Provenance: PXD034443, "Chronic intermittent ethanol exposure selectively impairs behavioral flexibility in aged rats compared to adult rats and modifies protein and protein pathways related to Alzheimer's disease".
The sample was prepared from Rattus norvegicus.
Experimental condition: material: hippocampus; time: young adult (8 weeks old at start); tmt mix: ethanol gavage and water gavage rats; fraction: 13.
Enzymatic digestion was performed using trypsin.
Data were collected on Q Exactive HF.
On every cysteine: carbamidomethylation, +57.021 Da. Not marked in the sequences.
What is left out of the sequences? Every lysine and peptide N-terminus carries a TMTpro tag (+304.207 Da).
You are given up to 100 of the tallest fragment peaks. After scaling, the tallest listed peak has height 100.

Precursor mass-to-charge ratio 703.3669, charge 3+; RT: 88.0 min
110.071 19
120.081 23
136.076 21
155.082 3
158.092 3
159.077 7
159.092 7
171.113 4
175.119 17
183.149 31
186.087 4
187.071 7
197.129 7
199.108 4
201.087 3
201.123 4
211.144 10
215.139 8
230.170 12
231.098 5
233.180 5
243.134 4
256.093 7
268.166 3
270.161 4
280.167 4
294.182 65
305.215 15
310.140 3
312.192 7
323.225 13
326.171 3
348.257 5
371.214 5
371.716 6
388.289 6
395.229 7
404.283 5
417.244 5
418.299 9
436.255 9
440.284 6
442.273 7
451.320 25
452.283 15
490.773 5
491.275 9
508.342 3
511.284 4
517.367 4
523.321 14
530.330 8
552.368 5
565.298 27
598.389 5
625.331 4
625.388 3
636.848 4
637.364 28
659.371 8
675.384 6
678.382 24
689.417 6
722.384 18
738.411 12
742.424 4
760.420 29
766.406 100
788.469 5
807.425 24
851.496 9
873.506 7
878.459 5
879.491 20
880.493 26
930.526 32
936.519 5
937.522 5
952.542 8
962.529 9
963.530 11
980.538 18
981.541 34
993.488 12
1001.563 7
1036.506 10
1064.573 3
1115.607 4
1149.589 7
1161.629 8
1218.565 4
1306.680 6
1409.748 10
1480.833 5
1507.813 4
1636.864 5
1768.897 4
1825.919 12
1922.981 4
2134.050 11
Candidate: MELEADNAGITEILER
Confidence: secure
PTMs: only the fixed ones; Monoisotopic mass: 2107.0792 Da; Intensity explained: 22%; Cleavages seen: 14 of 15; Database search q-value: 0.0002; Stretches of unproven order: L14-E15
Fragment matches: 930.526 (y8+), 760.420 (y6+), 565.298 (b2+), 678.382 (b3+), 807.425 (b4+), 175.119 (y1+), 305.215 (whole tag), 993.488 (b6+), 436.255 (b1+), 659.371 (y5+), 530.330 (y4+), 1001.563 (y9+), 873.506 (y7+), 878.459 (b5+), 417.244 (y3+), 1218.565 (b9-NH3+), 1115.607 (y10+), 158.092 (y1-NH3+)